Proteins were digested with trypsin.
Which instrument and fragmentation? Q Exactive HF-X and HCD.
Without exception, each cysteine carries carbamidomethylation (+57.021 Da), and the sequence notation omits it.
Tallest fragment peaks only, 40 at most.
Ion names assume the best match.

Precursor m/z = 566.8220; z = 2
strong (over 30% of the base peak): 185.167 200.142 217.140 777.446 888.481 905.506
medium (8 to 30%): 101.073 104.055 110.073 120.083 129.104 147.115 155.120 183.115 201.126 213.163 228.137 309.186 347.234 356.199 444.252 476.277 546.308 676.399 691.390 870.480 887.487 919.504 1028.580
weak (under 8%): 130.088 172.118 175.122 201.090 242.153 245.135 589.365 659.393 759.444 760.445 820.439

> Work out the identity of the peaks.
a2 200.14; y7 777.45; y8 905.51; y8-NH3 888.48; b2 228.14; y6 676.40; int(SL-H2O) 183.12; imm. Q 101.07; y1-H2O 129.10; y1 147.12; y3 347.23; y8-H2O^2+ 444.25; b3 356.20; y4 476.28; int(SL) 201.13; y1-NH3 130.09; y5 589.37; int(LQ) 242.15

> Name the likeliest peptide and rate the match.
{"NLQTSLESLK": "99%"}

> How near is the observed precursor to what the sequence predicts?
Theory gives m/z 566.8141; the error is then +14.0 ppm.

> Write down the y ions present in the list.
y1, y3, y4, y5, y6, y7 and y8.

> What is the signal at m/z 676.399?
That's y6 at m/z 676.399, in other words the last 6 residues (SLESLK), charge 1+.